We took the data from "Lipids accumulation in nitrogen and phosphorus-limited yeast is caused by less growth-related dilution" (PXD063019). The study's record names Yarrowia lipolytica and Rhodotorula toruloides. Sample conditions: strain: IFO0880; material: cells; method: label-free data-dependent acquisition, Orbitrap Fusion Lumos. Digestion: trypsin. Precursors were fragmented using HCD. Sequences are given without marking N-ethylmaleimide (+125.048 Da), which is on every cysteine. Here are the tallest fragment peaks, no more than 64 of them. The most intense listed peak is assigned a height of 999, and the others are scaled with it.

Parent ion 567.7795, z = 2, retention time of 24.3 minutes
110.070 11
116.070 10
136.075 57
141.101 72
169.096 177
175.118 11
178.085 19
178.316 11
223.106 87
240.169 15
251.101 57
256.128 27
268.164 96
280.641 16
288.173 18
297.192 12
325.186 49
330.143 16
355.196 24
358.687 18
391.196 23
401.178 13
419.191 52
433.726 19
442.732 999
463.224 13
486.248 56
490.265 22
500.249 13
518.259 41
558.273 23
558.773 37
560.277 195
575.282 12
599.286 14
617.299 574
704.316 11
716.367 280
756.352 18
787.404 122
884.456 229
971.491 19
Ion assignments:
- y_1, 175.118
- y_5, 463.224
- y_6, 560.277
- y_6++, 280.641
- y_7, 617.299
- y_8, 716.367
- y_8++, 358.687
- y_9, 787.404
- y_10, 884.456
- y_10++, 442.732
- y_11, 971.491
- y_11++, 486.248
- b_2, 251.101
- b_4, 419.191
- b_5, 518.259
- b_6, 575.282
- y_7-H2O, 599.286
- y_10-H2O++, 433.726
- b_3-H2O, 330.143
- b_4-H2O, 401.178
- b_5-H2O, 500.249
- a_2, 223.106
- a_4, 391.196
- a_5, 490.265
- prec-H2O++, 558.773
- internal-PA-CO, 141.101
- internal-PA, 169.096
- internal-SPA, 256.128
- internal-PAV, 268.164
- internal-PAVG, 325.186
- internal-SPAV, 355.196
- immonium Y, 136.075
Likeliest peptide: YSPAVGPGSGSR, confident
Modifications: none; Chemical formula: C48H75N15O17; Calculated mass: 1133.5465 Da; Backbone bonds with an ion: 8 of 11; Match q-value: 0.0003; Observed mass: 1133.544 Da